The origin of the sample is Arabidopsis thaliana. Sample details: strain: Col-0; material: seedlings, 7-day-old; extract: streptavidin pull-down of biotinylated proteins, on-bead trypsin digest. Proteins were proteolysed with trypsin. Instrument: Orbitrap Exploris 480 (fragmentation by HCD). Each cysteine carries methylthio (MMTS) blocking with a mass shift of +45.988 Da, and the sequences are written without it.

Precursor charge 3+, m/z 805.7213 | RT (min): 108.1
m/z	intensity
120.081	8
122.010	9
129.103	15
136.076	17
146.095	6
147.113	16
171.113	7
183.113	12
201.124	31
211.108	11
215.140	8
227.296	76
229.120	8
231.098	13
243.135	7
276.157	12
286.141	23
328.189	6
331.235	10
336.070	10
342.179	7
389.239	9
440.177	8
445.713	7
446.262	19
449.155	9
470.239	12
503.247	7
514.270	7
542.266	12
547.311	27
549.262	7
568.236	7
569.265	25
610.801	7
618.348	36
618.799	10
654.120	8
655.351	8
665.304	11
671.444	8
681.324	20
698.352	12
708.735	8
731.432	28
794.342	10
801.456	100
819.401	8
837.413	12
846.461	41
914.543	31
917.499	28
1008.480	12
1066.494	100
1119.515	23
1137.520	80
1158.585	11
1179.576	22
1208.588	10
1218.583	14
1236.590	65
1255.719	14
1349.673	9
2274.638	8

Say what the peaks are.
y1 at 147.113, y2 at 276.157, y3 at 389.239, y4 at 446.262, y5 at 547.311, y6 at 618.348, y7 at 731.432, y8 at 846.461, y9 at 917.499, y10 at 1066.494, y11 at 1179.576, b2 at 231.098, b6 at 681.324, b8 at 837.413, b11 at 1137.520, b11^2 at 569.265, b12 at 1236.590, b12^2 at 618.799, b13 at 1349.673, y1-H2O at 129.103, b8-H2O at 819.401, b11-H2O at 1119.515, b12-H2O at 1218.583, a12 at 1208.588, int(GL) at 171.113, int(DL-CO) at 201.124, int(TL) at 215.140, int(DL) at 229.120, int(LE) at 243.135, int(ADV) at 286.141, int(DVI) at 328.189, int(CAD) at 336.070, int(GVNA) at 342.179, int(ICAD) at 449.155

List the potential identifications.
#1 ETLEAHGVNADVICADLATGLEK (confidence 0.99)

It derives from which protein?
(thale cress) hypothetical protein (AT9943_LOCUS10918, A0A7G2ENR2), residues 212 to 234; the same sequence is also encoded elsewhere (other genes: 2).

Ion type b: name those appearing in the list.
b2, b6, b8, b11, b12 and b13.

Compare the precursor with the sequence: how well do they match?
The calculated m/z equals 805.7225; accordingly, the error equals -1.5 ppm.

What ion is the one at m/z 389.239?
m/z 389.239 represents y3, namely the last 3 residues (LEK), charge 1+.